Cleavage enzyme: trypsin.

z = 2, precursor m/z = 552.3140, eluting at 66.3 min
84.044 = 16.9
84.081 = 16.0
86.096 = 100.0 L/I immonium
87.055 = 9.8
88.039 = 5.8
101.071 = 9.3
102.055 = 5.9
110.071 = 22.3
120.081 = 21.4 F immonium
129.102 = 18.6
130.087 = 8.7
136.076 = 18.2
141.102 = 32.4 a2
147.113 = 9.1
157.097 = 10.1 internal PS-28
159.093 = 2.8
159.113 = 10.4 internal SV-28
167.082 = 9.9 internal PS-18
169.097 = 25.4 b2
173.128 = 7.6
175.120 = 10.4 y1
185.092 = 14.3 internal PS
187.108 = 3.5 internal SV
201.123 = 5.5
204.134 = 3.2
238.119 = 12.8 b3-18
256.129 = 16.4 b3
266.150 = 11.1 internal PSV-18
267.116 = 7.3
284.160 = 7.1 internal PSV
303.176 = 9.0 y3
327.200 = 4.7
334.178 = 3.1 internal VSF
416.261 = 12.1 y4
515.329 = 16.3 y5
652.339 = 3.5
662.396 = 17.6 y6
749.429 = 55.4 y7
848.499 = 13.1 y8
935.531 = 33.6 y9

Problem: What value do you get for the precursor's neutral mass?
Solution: Mass (neutral) 1102.613 Da, computed as (m/z − 1.00728) × 2.

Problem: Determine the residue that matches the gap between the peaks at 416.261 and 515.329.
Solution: Difference 99.068, in line with valine (V) (residue mass 99.068).

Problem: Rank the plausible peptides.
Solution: APSVSFVLGAR (confidence 0.99)

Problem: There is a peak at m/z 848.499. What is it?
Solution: The m/z 848.499 peak is y8, meaning the last 8 residues (VSFVLGAR), charge 1+.

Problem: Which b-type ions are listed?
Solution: b2 and b3.

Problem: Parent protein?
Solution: tRNA-2-methylthio-N(6)-dimethylallyladenosine synthase (miaB, P56131, Helicobacter pylori), residues 91 to 101.

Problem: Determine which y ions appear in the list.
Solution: y1, y3, y4, y5, y6, y7, y8 and y9.